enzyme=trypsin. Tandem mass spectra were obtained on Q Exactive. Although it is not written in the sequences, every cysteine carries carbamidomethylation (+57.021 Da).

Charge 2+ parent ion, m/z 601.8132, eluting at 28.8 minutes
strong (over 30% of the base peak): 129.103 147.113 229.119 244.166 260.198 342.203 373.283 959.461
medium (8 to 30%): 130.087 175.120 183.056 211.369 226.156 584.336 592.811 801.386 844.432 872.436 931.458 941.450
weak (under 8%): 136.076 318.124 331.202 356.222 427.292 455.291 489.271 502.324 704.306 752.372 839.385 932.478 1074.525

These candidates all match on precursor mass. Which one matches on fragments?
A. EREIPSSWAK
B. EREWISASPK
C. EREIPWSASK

Final answer: B, EREWISASPK.

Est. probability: 99%
Fragment matches: 147.113 y1 | 244.166 y2 | 331.202 y3 | 489.271 y5 | 801.386 b6 | 872.436 b7 | 959.461 b8 | 129.103 y1-18 | 130.087 y1-17 | 226.156 y2-18 | 584.336 y6-18 | 941.450 b8-18 | 844.432 a7 | 592.811 precursor-18(2+)